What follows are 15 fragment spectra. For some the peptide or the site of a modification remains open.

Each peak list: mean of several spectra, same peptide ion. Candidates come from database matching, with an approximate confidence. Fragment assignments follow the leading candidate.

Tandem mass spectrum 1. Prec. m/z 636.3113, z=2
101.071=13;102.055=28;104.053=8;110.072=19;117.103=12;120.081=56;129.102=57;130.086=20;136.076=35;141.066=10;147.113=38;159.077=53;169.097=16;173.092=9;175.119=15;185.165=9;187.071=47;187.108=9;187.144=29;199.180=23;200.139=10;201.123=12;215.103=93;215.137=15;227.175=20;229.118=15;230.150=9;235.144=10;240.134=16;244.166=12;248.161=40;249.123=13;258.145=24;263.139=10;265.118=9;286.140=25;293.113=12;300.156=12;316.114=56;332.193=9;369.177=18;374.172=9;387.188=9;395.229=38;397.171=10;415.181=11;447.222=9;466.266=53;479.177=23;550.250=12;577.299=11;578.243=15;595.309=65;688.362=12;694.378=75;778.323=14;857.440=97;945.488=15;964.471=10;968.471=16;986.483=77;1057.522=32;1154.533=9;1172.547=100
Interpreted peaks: 147.11 is y1, 248.16 is y2, 395.23 is y3, 466.27 is y4, 595.31 is y5, 694.38 is y6, 857.44 is y7, 986.48 is y8, 1057.52 is y9, 1172.55 is y10, 215.10 is b2, 286.14 is b3, 415.18 is b4, 578.24 is b5, 129.10 is y1-H2O, 130.09 is y1-NH3, 230.15 is y2-H2O, 577.30 is y5-H2O, 968.47 is y8-H2O, 1154.53 is y10-H2O, 397.17 is b4-H2O, 187.11 is a2, 258.15 is a3, 387.19 is a4, 550.25 is a5, 159.08 is int. N[Deamidated]A-CO, 187.07 is int. N[Deamidated]A, 201.12 is int. VE-CO, 229.12 is int. VE, 235.14 is int. YV-CO, 249.12 is int. FT, 263.14 is int. YV, 265.12 is int. EY-CO, 293.11 is int. EY, 300.16 is int. VEA, 316.11 is int. N[Deamidated]AE, 447.22 is int. VEAF, 479.18 is int. N[Deamidated]AEY, 102.06 is imm(E), 120.08 is imm(F), 136.08 is imm(Y)
Peptide call: VN[Deamidated]AEYVEAFTK
Certainty: firm, 99%
Lower-ranked matches: none found
Mods: deamidation on N2
Cleavages seen: 10 of 10
Order not fixed by the main ion series: none

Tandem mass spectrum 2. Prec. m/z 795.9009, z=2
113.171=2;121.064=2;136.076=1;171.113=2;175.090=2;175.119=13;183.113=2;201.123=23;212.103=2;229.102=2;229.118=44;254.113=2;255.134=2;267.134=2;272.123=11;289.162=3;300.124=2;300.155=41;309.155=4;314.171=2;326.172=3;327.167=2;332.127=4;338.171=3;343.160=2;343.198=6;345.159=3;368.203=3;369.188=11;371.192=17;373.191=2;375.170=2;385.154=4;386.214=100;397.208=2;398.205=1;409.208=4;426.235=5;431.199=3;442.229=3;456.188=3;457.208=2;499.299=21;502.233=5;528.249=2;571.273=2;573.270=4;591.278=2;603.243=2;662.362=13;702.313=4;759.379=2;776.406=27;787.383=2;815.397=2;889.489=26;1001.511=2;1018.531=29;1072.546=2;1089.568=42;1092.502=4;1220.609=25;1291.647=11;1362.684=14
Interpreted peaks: 175.12 is y1, 289.16 is y2, 386.21 is y3, 499.30 is y4, 662.36 is y5, 776.41 is y6, 889.49 is y7, 1018.53 is y8, 1089.57 is y9, 1220.61 is y10, 1291.65 is y11, 1362.68 is y12, 229.12 is b2, 300.16 is b3, 371.19 is b4, 502.23 is b5, 573.27 is b6, 702.31 is b7, 815.40 is b8, 1092.50 is b10, 368.20 is y3-H2O, 369.19 is y3-NH3, 759.38 is y6-NH3, 1001.51 is y8-NH3, 1072.55 is y9-NH3, 201.12 is a2, 343.20 is a4, 787.38 is prec-NH3(2+), 212.10 is int. PN, 254.11 is int. EAA-H2O, 272.12 is int. EAA, 314.17 is int. AEL, 332.13 is int. MAE, 345.16 is int. AAMA, 136.08 is imm(Y)
Peptide call: VEAAMAELNYIPNR
Certainty: firm, 99%
Lower-ranked matches: none found
Mods: none
Cleavages seen: 12 of 13
Order not fixed by the main ion series: V1-E2

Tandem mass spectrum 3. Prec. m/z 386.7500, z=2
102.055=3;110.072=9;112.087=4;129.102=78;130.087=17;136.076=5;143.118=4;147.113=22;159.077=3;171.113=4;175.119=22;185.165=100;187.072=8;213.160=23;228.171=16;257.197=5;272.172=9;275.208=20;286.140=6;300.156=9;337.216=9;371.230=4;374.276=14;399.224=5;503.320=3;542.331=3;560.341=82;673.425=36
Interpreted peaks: 147.11 is y1, 275.21 is y2, 374.28 is y3, 503.32 is y4, 560.34 is y5, 673.43 is y6, 337.22 is y6(2+), 213.16 is b2, 399.22 is b4, 129.10 is y1-H2O, 130.09 is y1-NH3, 257.20 is y2-H2O, 542.33 is y5-H2O, 185.17 is a2, 371.23 is a4, 143.12 is int. LG-CO, 159.08 is int. GE-CO, 171.11 is int. LG, 187.07 is int. GE, 228.17 is int. VK, 286.14 is int. GEV, 300.16 is int. LGE, 102.06 is imm(E)
Peptide call: VLGEVKK
Certainty: firm, 99%
Lower-ranked matches: none found
Mods: none
Cleavages seen: 6 of 6
Order not fixed by the main ion series: none

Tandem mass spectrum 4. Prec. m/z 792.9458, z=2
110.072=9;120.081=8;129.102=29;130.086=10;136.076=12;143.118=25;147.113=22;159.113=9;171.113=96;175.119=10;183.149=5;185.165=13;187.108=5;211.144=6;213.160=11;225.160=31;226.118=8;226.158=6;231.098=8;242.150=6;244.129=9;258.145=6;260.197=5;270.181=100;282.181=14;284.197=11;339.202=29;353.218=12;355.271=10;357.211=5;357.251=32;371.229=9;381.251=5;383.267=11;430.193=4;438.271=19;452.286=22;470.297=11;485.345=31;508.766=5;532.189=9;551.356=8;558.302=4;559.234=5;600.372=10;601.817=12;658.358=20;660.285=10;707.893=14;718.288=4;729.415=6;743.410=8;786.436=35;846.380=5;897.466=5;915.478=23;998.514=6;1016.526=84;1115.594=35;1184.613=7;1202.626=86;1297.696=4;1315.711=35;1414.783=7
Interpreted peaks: 147.11 is y1, 260.20 is y2, 357.25 is y3, 485.35 is y4, 600.37 is y5, 729.42 is y6, 786.44 is y7, 915.48 is y8, 1016.53 is y9, 508.77 is y9(2+), 1115.59 is y10, 558.30 is y10(2+), 1202.63 is y11, 601.82 is y11(2+), 1315.71 is y12, 658.36 is y12(2+), 1414.78 is y13, 707.89 is y13(2+), 743.41 is y14(2+), 171.11 is b2, 270.18 is b3, 383.27 is b4, 470.30 is b5, 129.10 is y1-H2O, 130.09 is y1-NH3, 897.47 is y8-H2O, 998.51 is y9-H2O, 1184.61 is y11-H2O, 1297.70 is y12-H2O, 452.29 is b5-H2O, 551.36 is b6-H2O, 143.12 is a2, 355.27 is a4, 159.11 is int. SV-CO, 183.15 is int. PL-CO, 185.17 is int. VL-CO, 187.11 is int. SV, 211.14 is int. PL, 213.16 is int. VL, 226.16 is int. KP, 231.10 is int. TE, 244.13 is int. DK, 284.20 is int. AVL, 371.23 is int. AVLS, 430.19 is int. GEDK
Peptide call: VAVLSVTEGEDKPLK
Certainty: firm, 99%
Lower-ranked matches: none found
Mods: none
Cleavages seen: 14 of 14
Order not fixed by the main ion series: none

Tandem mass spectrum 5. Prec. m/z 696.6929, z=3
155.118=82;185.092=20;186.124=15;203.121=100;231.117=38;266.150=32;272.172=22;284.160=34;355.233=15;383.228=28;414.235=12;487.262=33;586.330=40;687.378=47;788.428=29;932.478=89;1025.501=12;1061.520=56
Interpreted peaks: 272.17 is y2, 487.26 is y4, 586.33 is y5, 687.38 is y6, 788.43 is y7, 932.48 is y9, 1061.52 is y10, 231.12 is b2, 203.12 is a2, 185.09 is int. PS, 266.15 is int. PSV-H2O, 284.16 is int. PSV, 383.23 is int. PSVV
Peptide call: VMPSVVSIN[Deamidated]VEGSTTVNTPR
Certainty: good, 90%
Lower-ranked matches: none found
Mods: deamidation on N9
Cleavages seen: 8 of 19
Order not fixed by the main ion series: V1-M2, P3-V10, G12-S13, N17-T18, P19-R20

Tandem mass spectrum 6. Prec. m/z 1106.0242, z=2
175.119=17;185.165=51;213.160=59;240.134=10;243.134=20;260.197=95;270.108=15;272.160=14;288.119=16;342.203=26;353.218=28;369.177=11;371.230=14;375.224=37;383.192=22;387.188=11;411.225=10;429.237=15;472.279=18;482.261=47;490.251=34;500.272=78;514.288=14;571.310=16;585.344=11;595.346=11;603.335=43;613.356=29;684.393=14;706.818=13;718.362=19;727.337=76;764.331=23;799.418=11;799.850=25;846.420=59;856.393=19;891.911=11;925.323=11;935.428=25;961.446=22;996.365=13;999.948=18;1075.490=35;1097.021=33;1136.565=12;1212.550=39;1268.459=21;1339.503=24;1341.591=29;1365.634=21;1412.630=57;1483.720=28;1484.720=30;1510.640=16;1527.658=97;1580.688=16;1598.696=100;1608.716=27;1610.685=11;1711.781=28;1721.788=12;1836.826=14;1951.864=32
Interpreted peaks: 260.20 is y2, 375.22 is y3, 490.25 is y4, 603.34 is y5, 718.36 is y6, 846.42 is y8, 961.45 is y9, 1075.49 is y10, 1212.55 is y11, 1341.59 is y12, 1412.63 is y13, 706.82 is y13(2+), 1527.66 is y14, 764.33 is y14(2+), 1598.70 is y15, 799.85 is y15(2+), 1711.78 is y16, 856.39 is y16(2+), 891.91 is y17(2+), 935.43 is y18(2+), 999.95 is y19(2+), 213.16 is b2, 342.20 is b3, 429.24 is b4, 500.27 is b5, 613.36 is b6, 684.39 is b7, 799.42 is b8, 1136.57 is b11, 1365.63 is b13, 1608.72 is b16, 1721.79 is b17, 1836.83 is b18, 1951.86 is b19, 1510.64 is y14-NH3, 1580.69 is y15-H2O, 411.23 is b4-H2O, 482.26 is b5-H2O, 595.35 is b6-H2O, 185.17 is a2, 472.28 is a5, 1097.02 is prec-H2O(2+), 243.13 is int. LE, 270.11 is int. ESA-H2O, 272.16 is int. SAI, 288.12 is int. ESA
Peptide call: VLESAIAN[Deamidated]AEHNDGADIDDLK
Certainty: firm, 99%
Lower-ranked matches: none found
Mods: deamidation on N8
Cleavages seen: 17 of 20
Order not fixed by the main ion series: V1-L2, G14-A15, L20-K21

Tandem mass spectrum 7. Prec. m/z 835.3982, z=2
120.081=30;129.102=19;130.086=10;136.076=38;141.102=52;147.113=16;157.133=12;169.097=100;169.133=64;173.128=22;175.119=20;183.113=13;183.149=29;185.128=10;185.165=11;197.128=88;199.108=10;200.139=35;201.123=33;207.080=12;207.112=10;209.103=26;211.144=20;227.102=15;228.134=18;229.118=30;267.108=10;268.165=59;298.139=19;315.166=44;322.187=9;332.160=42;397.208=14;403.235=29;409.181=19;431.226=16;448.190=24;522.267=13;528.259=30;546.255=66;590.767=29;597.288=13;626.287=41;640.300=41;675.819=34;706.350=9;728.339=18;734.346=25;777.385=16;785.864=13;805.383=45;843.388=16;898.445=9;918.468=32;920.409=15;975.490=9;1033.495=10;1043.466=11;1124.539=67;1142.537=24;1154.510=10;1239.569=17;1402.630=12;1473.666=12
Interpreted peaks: 207.08 is y2, 528.26 is y5, 728.34 is y7, 898.45 is y9, 1124.54 is y11, 1239.57 is y12, 1402.63 is y13, 1473.67 is y14, 785.86 is y15(2+), 197.13 is b2, 268.17 is b3, 431.23 is b4, 546.26 is b5, 843.39 is b8, 1142.54 is b11, 640.30 is b12(2+), 675.82 is b13(2+), 169.13 is a2, 403.24 is a4, 298.14 is int. PEA, 322.19 is int. HAI, 332.16 is int. PAY, 397.21 is int. PEAV, 409.18 is int. AEHA, 597.29 is int. PEAVAE, 136.08 is imm(Y)
Peptide call: VPAYDPEAVAEHAIGM
Certainty: firm, 99%
Lower-ranked matches: none found
Mods: none
Cleavages seen: 12 of 15
Order not fixed by the main ion series: P6-E7, A10-E11, G15-M16

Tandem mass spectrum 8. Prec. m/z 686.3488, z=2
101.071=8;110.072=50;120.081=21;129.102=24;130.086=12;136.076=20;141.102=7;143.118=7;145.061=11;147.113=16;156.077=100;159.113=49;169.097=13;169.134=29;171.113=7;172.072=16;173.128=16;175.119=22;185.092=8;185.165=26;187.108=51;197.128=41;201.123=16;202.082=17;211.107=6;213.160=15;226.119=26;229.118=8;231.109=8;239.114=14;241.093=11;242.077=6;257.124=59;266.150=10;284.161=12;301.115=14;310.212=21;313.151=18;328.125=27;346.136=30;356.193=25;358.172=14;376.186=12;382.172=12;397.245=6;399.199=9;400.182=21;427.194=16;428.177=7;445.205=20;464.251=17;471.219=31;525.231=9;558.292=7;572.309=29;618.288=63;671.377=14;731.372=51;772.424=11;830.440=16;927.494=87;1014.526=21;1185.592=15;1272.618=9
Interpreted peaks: 156.08 is y1, 257.12 is y2, 356.19 is y3, 471.22 is y4, 618.29 is y5, 731.37 is y6, 830.44 is y7, 927.49 is y8, 464.25 is y8(2+), 1014.53 is y9, 1185.59 is y11, 1272.62 is y12, 187.11 is b2, 358.17 is b4, 445.21 is b5, 239.11 is y2-H2O, 169.10 is b2-H2O, 226.12 is b3-H2O, 427.19 is b5-H2O, 428.18 is b5-NH3, 525.23 is b6-NH3, 159.11 is a2, 145.06 is int. SG, 169.13 is int. PV-CO, 172.07 is int. GN, 173.13 is int. VT-CO, 185.09 is int. SP, 185.17 is int. VI-CO, 197.13 is int. PV, 201.12 is int. VT, 202.08 is int. NS, 213.16 is int. VI, 266.15 is int. SPV-H2O, 284.16 is int. SPV, 310.21 is int. PVI, 346.14 is int. SGNS, 376.19 is int. IFD, 397.25 is int. SPVI, 572.31 is int. PVIFD, 671.38 is int. PVIFDV, 110.07 is imm(H), 120.08 is imm(F)
Peptide call: VSGNSPVIFDVTH
Certainty: firm, 99%
Lower-ranked matches: none found
Mods: none
Cleavages seen: 11 of 12
Order not fixed by the main ion series: G3-N4

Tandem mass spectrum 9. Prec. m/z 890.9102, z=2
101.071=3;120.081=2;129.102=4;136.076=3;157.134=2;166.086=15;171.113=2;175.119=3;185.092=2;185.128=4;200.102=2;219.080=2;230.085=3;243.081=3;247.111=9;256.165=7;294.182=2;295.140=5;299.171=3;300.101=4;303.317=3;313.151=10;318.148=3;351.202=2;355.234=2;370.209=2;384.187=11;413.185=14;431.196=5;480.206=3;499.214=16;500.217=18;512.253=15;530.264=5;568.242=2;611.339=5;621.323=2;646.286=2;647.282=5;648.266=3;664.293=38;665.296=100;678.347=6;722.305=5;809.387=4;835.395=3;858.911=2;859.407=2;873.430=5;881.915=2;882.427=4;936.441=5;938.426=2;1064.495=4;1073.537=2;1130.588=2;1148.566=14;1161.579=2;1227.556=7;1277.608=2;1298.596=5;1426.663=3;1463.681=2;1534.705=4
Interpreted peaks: 294.18 is y2, 621.32 is y5, 678.35 is y6, 809.39 is y7, 938.43 is y8, 1148.57 is y10, 1277.61 is y11, 1463.68 is y13, 1534.71 is y14, 247.11 is b2, 318.15 is b3, 129.10 is y1-H2O, 858.91 is prec-CH4SO(2+), 120.08 is imm(F), 859.41 is prec-CH4SO(2+) isotope
Peptide call: VM[Oxidation]AGEEPLEMGPTEFK
Certainty: good, 90%
Lower-ranked matches: none found
Mods: oxidation on M2
Cleavages seen: 9 of 15
Order not fixed by the main ion series: V1-M2, G4-E5, P7-L8, P12-E14, F15-K16

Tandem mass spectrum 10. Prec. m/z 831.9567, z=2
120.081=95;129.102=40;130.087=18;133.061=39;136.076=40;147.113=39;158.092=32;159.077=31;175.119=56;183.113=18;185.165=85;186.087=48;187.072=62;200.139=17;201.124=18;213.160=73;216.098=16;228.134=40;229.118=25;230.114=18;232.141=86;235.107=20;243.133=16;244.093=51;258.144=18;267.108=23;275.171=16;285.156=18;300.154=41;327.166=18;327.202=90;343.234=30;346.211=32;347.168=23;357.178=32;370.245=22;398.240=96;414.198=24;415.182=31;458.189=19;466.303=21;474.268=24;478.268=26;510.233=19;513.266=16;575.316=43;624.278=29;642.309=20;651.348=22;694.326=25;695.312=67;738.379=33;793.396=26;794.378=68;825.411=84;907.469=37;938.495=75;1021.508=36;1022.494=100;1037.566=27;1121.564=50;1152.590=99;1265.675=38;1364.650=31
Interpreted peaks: 147.11 is y1, 275.17 is y2, 346.21 is y3, 474.27 is y4, 575.32 is y5, 738.38 is y6, 825.41 is y7, 938.50 is y8, 1037.57 is y9, 1152.59 is y10, 1265.68 is y11, 213.16 is b2, 327.20 is b3, 398.24 is b4, 129.10 is y1-H2O, 130.09 is y1-NH3, 258.14 is y2-NH3, 185.17 is a2, 370.25 is a4, 300.15 is int. AID, 414.20 is int. NAID, 136.08 is imm(Y)
Peptide call: VLNAIDVLSYTQAQK
Certainty: firm, 99%
Lower-ranked matches: none found
Mods: none
Cleavages seen: 13 of 14
Order not fixed by the main ion series: V1-L2

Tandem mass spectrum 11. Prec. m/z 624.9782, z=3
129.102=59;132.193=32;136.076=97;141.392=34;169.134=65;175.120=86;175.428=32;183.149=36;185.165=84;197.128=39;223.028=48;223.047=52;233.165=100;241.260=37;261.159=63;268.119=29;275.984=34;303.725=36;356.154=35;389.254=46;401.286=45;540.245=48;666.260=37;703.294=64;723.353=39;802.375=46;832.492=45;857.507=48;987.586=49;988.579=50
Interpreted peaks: 175.12 is y1, 540.25 is y4, 703.29 is y5, 802.38 is y6, 185.17 is a2, 136.08 is imm(Y)
Peptide call: VLPVEMPFSAVYYSDR
Certainty: good, 90%
Lower-ranked matches: none found
Mods: none
Cleavages seen: 4 of 15
Order not fixed by the main ion series: V1-A10, Y13-D15

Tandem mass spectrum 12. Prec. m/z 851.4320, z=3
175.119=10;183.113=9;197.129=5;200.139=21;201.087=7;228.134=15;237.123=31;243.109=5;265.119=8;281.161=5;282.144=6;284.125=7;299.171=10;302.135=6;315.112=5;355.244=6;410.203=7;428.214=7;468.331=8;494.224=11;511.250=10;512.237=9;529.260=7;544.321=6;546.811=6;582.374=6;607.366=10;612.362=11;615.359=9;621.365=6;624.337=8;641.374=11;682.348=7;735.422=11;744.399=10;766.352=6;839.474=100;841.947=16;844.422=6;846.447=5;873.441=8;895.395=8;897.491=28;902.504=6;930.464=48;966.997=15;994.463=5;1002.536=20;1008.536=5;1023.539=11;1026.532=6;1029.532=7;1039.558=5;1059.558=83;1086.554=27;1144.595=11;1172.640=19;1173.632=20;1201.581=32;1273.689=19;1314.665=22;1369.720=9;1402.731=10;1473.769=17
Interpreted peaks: 902.50 is y8, 1039.56 is y9, 967.00 is y17(2+), 1023.54 is y18(2+), 1144.60 is y21(2+), 265.12 is b2, 200.14 is y2-H2O, 237.12 is a2
Peptide call: TYNGALGVDIHEKDHPTILEMAK
Certainty: tentative, 60%
Lower-ranked matches: none found

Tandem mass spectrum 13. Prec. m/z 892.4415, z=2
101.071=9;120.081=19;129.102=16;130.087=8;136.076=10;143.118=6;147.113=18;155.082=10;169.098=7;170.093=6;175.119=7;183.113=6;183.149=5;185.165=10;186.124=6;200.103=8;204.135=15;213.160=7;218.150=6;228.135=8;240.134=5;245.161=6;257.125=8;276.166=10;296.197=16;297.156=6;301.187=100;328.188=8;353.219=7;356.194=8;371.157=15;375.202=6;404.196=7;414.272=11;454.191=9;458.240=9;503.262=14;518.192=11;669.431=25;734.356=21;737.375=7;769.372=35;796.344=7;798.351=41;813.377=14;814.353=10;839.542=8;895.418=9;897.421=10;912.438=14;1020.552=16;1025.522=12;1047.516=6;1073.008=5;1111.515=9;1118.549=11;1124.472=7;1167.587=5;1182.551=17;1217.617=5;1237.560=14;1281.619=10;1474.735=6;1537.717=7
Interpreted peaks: 147.11 is y1, 798.35 is y6, 897.42 is y7, 1111.52 is y9, 1182.55 is y10, 1281.62 is y11, 228.14 is b3, 356.19 is b4, 503.26 is b5, 130.09 is y1-NH3, 734.36 is y6-CH4SO, 1047.52 is y9-CH4SO, 1118.55 is y10-CH4SO, 1217.62 is y11-CH4SO, 129.10 is a2, 257.13 is int. GAQ, 296.20 is int. VVP, 375.20 is int. QFV, 404.20 is int. GAQF, 101.07 is imm(Q), 120.08 is imm(F)
Peptide call: VGAQFVADVVPFEM[Oxidation]MK
Certainty: tentative, 60%
Lower-ranked matches: VGAQFVADVVPFEMM[Oxidation]K (tentative, 40%)

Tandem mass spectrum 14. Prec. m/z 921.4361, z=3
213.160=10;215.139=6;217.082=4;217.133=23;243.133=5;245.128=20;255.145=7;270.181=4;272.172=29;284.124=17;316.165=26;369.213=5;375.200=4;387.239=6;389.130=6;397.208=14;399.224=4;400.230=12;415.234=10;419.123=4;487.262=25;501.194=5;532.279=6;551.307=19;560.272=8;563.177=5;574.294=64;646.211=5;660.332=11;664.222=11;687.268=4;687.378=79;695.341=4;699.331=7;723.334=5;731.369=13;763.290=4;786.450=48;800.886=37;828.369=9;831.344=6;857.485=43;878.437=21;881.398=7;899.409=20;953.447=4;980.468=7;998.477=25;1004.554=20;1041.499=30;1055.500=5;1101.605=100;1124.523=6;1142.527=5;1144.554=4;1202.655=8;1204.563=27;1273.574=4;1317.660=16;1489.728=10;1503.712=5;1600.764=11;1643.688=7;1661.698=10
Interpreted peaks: 272.17 is y2, 400.23 is y3, 487.26 is y4, 574.29 is y5, 687.38 is y6, 786.45 is y7, 857.49 is y8, 1004.55 is y9, 1101.61 is y10, 551.31 is y10(2+), 1202.66 is y11, 1489.73 is y14, 213.16 is b2, 270.18 is b3, 399.22 is b4, 699.33 is b7, 828.37 is b8, 899.41 is b9, 998.48 is b10, 1055.50 is b11, 1142.53 is b12, 1273.57 is b13, 1661.70 is b17, 255.15 is y2-NH3, 881.40 is b9-H2O, 980.47 is b10-H2O, 1124.52 is b12-H2O, 1643.69 is b17-H2O, 217.08 is int. DT, 217.13 is int. PF-CO, 245.13 is int. PF, 316.17 is int. PFA, 389.13 is int. GDDT, 415.23 is int. PFAV, 419.12 is int. MGDD
Peptide call: VLGEN[Deamidated]GQEAVGSMGDDTPFAVLSSQPR
Certainty: firm, 99%
Lower-ranked matches: none found
Mods: deamidation on N5
Cleavages seen: 20 of 26
Order not fixed by the main ion series: V1-L2, N5-Q7, G14-D16, P26-R27

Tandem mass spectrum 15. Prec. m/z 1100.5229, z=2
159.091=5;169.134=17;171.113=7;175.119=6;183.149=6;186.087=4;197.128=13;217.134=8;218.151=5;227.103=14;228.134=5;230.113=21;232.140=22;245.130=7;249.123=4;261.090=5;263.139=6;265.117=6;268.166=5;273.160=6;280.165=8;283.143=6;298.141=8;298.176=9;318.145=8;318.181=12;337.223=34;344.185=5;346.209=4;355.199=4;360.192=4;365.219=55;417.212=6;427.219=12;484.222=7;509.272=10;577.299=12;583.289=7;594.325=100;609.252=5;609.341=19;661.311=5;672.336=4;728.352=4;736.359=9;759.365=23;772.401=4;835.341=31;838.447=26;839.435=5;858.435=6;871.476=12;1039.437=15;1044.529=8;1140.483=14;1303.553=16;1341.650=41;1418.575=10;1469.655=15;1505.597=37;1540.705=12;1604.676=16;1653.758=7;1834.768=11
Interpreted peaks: 218.15 is y2, 346.21 is y3, 509.27 is y4, 672.34 is y5, 759.37 is y6, 858.44 is y7, 1341.65 is y11, 171.11 is b2, 318.18 is b3, 159.09 is imm(W)
Peptide call: VAFYTNYPEAWVSYYQAK
Certainty: good, 90%
Lower-ranked matches: none found
Mods: none
Cleavages seen: 9 of 17
Order not fixed by the main ion series: V1-A2, Y4-Y7, P8-W11, A17-K18

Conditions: This sample is of Escherichia coli origin. Fragmentation mode: HCD.